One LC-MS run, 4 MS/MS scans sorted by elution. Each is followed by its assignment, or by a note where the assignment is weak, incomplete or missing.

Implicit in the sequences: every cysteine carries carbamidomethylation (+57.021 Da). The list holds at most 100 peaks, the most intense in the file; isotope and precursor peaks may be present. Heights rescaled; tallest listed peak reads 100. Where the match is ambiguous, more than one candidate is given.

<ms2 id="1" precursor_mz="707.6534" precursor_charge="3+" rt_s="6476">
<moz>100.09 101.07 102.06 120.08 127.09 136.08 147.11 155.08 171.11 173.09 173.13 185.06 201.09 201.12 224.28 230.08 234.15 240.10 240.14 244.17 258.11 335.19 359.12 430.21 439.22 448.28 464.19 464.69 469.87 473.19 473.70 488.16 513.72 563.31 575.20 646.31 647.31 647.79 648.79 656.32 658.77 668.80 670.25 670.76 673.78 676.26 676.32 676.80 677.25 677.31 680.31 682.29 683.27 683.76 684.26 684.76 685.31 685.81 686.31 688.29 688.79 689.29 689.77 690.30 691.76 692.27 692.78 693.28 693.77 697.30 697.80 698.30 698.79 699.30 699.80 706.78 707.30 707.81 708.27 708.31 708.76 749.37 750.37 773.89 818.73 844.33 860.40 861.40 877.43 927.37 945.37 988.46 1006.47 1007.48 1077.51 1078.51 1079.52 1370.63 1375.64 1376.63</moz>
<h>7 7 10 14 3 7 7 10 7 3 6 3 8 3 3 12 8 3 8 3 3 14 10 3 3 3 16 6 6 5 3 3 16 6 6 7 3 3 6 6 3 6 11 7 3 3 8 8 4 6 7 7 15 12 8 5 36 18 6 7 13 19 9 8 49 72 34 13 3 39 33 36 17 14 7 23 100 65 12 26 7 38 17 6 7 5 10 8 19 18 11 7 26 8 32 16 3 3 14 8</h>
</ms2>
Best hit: N[Deamidated]NEESPTATVAEQGEDITSK, toss-up; else NN[Deamidated]EESPTATVAEQGEDITSK, long shot
Assignments (first sequence):
- y7, 749.37
- y10, 1077.51
- y9, 1006.47
- y8, 877.43
- b9-H2O, 927.37
- y7 13C, 750.37
- y10 13C, 1078.51
- y3, 335.19
- b2, 230.08
- b9, 945.37
- y8-NH3, 860.40
- b3, 359.12
- E immonium, 102.06
- y9 13C, 1007.48
- y2, 234.15
- y8-NH3 13C, 861.40
- y1, 147.11
- y9-H2O, 988.46
- Q immonium, 101.07
- y15++, 773.89
- y5, 563.31
- b5, 575.20
- b8, 844.33
- y10 13C2, 1079.52
- y4, 448.28
- y8-H2O++, 430.21
- b4, 488.16
- y8++, 439.22

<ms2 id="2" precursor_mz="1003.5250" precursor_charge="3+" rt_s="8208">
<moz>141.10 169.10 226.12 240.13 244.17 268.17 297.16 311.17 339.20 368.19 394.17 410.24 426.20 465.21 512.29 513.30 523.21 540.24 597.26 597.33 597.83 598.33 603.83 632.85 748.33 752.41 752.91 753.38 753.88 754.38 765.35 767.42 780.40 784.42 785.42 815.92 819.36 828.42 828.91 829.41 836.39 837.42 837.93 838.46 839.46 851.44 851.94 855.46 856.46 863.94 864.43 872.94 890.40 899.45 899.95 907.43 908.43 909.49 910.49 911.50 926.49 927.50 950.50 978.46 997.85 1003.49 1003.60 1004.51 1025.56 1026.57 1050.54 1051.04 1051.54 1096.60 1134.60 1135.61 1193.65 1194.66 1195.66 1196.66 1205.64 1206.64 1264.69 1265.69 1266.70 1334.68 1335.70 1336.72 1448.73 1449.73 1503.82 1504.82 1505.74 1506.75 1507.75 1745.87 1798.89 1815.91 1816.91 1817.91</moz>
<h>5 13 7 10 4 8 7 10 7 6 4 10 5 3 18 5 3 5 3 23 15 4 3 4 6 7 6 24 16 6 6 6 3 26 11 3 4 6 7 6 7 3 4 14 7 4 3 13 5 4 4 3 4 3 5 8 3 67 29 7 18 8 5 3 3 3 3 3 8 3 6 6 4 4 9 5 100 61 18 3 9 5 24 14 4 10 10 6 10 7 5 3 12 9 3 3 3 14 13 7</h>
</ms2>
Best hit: [Carbamyl]-ALQRPSAAAPQAENGPAAAPAVAAPAATEAPK, near certain
Assignments:
- y13, 1193.65
- b9, 909.49
- y13 13C, 1194.66
- b9 13C, 910.49
- y8, 784.42
- b15++, 753.38
- y14, 1264.69
- y13++, 597.33
- y13 13C2, 1195.66
- y10, 926.49
- b4, 512.29
- b15++ 13C, 753.88
- y13++ 13C, 597.83
- y14 13C, 1265.69
- b19, 1815.91
- b8, 838.46
- internal AP, 169.10
- y9, 855.46
- b19 13C, 1816.91
- b15, 1505.74
- y8 13C, 785.42
- b13, 1334.68
- b14, 1448.73
- internal AAAP, 311.17
- internal PAVAA, 410.24
- internal AAP, 240.13
- b12, 1205.64
- b11, 1134.60
- b15 13C, 1506.75
- y11, 1025.56
- y10 13C, 927.50
- internal PAV, 268.17
- b17-NH3++, 828.91
- b9 13C2, 911.50
- internal PQ, 226.12
- internal APAV, 339.20
- internal APQ, 297.16
- b8 13C, 839.46
- y17++, 752.41
- b14 13C, 1449.73
- b19 13C2, 1817.91
- internal AAPQ, 368.19
- y23++, 1050.54
- b15++ 13C2, 754.38
- y23++ 13C, 1051.04
- b7, 767.42
- y17++ 13C, 752.91
- b17-H2O++, 828.42
- b17-NH3++ 13C, 829.41
- b11 13C, 1135.61
- internal PQAEN, 540.24
- b4 13C, 513.30
- y9 13C, 856.46
- internal PQAE, 426.20
- b19-NH3++, 899.95
- b12 13C, 1206.64
- y17, 1503.82
- internal AP-CO, 141.10
- y23++ 13C2, 1051.54
- y14 13C2, 1266.70
- b18-H2O++ 13C, 864.43
- y2, 244.17
- y14++, 632.85
- y12, 1096.60
- y13++ 13C2, 598.33
- b18-H2O++, 863.94
- b17++ 13C, 837.93
- b18++, 872.94
- y11 13C, 1026.57
- b15 13C2, 1507.75
- b17++, 837.42
- b19-H2O++, 899.45
- internal PQAENG, 597.26
- y13 13C3, 1196.66
- y17 13C, 1504.82
- b19-NH3, 1798.89

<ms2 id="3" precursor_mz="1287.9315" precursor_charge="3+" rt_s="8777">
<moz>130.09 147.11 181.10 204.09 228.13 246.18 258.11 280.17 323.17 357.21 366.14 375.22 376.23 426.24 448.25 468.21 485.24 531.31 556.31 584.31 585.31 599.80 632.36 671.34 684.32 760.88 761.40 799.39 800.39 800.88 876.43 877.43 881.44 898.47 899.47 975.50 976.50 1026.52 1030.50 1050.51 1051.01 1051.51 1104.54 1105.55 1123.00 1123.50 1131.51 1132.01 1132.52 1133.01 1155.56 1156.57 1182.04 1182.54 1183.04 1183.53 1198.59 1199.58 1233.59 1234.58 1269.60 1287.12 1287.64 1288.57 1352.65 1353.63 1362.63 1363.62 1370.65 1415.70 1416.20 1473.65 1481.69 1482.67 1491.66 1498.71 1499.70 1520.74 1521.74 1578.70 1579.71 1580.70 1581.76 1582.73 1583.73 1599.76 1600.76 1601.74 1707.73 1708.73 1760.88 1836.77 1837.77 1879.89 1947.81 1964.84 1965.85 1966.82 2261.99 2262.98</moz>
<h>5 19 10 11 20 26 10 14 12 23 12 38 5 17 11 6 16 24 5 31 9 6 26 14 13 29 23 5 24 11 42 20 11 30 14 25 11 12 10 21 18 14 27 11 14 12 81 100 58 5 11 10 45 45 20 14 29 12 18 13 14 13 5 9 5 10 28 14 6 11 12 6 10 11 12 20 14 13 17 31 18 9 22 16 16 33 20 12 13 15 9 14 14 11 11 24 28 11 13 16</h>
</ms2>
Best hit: VQGEAVSNIQENTQTPTVQEESEEEEVDETGVEVK via the M+1 peak, very likely
Assignments:
- y20++ 13C, 1132.01
- y20++, 1131.51
- y20++ 13C2, 1132.52
- y21++ 13C, 1182.54
- y21++, 1182.04
- y8, 876.43
- y3, 375.22
- b15, 1599.76
- y14, 1578.70
- b6, 584.31
- b9, 898.47
- y12, 1362.63
- y17 13C, 1965.85
- y10, 1104.54
- y6, 632.36
- y2, 246.18
- y9, 975.50
- y17, 1964.84
- y5, 531.31
- y7, 761.40
- y3-H2O, 357.21
- b15-H2O, 1581.76
- b2, 228.13
- b15 13C, 1600.76
- y21++ 13C2, 1183.04
- y8 13C, 877.43
- b14, 1498.71
- y1, 147.11
- y11, 1233.59
- y14 13C, 1579.71
- internal PTVQ, 426.24
- b15-NH3, 1582.73
- b15-NH3 13C, 1583.73
- b5, 485.24
- y15 13C, 1708.73
- b12, 1269.60
- y16, 1836.77
- b9 13C, 899.47
- y21++ 13C3, 1183.53
- y20-NH3++, 1123.00
- b14 13C, 1499.70
- y16 13C, 1837.77
- b7, 671.34
- y15, 1707.73
- internal PTVQEE, 684.32
- y11 13C, 1234.58
- b10, 1026.52
- y13, 1491.66
- y20-NH3++ 13C, 1123.50
- y10 13C, 1105.55
- y9 13C, 976.50
- y17-NH3, 1947.81
- b9-NH3, 881.44
- b18-NH3, 1879.89
- b11, 1155.56
- b11 13C, 1156.57
- internal QE, 258.11
- b14-NH3, 1481.69
- b6 13C, 585.31
- y13-H2O, 1473.65
- b13, 1370.65
- b5-NH3, 468.21
- y1-NH3, 130.09
- a6, 556.31
- y3 13C, 376.23
- b13-H2O, 1352.65

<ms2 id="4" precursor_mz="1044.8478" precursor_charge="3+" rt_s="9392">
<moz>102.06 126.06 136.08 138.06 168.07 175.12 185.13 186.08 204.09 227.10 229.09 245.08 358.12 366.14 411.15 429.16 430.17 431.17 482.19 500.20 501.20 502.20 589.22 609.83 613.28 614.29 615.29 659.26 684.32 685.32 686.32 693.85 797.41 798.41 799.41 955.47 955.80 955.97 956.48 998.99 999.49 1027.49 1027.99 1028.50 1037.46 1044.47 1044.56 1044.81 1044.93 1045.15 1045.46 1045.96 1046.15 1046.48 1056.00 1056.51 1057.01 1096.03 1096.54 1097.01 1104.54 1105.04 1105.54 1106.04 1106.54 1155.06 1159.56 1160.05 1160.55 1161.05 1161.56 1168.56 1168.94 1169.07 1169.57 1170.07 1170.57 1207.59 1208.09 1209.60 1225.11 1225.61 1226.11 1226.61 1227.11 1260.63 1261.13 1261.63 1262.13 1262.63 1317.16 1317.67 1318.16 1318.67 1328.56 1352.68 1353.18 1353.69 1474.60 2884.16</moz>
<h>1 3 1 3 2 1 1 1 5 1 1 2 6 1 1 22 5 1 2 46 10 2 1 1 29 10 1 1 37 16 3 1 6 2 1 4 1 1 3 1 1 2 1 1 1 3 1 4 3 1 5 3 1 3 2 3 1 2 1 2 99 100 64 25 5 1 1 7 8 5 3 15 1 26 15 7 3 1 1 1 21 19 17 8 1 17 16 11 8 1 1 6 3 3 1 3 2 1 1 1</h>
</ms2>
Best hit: [Acetyl]-ADEAALALQPGGSPSAAGADREAASSPAGEPLR, very likely
Assignments:
- y24++ 13C, 1105.04
- y24++, 1104.54
- y24++ 13C2, 1105.54
- b5, 500.20
- b7, 684.32
- b6, 613.28
- y25++ 13C, 1169.07
- y24++ 13C3, 1106.04
- b4, 429.16
- y26++, 1225.11
- y26++ 13C, 1225.61
- y26++ 13C2, 1226.11
- y27++, 1260.63
- y27++ 13C, 1261.13
- b7 13C, 685.32
- y25++ 13C2, 1169.57
- y25++, 1168.56
- y27++ 13C2, 1261.63
- b6 13C, 614.29
- b5 13C, 501.20
- y26++ 13C3, 1226.61
- y25-NH3++ 13C, 1160.55
- y27++ 13C3, 1262.13
- y25++ 13C3, 1170.07
- y25-NH3++, 1160.05
- b3, 358.12
- b8, 797.41
- y25-NH3++ 13C2, 1161.05
- b4 13C, 430.17
- y20++, 955.47
- y25-NH3++ 13C3, 1161.56
- y23++ 13C, 1056.51
- b7 13C2, 686.32
- y20++ 13C2, 956.48
- y29++, 1352.68
- b8 13C, 798.41
- y29++ 13C, 1353.18
- b5 13C2, 502.20
- y23++, 1056.00
- y24-NH3++, 1096.03
- y22++, 1027.49
- internal DE, 245.08
- b5-H2O, 482.19
- y20++ 13C, 955.97
- y22++ 13C, 1027.99
- internal AL, 185.13
- y21++, 998.99
- y29++ 13C2, 1353.69
- E immonium, 102.06
- y28++, 1317.16
- b4-H2O, 411.15
- y24-NH3++ 13C, 1096.54
- y1, 175.12
- b6 13C2, 615.29
- y23++ 13C2, 1057.01
- y22++ 13C2, 1028.50
- b8 13C2, 799.41
- b4 13C2, 431.17
- y25-H2O++, 1159.56
- y21++ 13C, 999.49
- internal EP, 227.10

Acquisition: Sampled organism(s): Homo sapiens. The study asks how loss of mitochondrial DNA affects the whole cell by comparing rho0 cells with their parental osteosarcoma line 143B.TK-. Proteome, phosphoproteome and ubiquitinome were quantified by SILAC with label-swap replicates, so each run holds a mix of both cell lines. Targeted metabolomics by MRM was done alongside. Experimental condition: material: cells; strain: 143B.TK- and its rho0 derivative (mixed); method: SILAC labelling, Q Exactive; silac mix: rho0 cells versus parental 143B.TK- cells. The digest was prepared with trypsin. Fragmentation | HCD.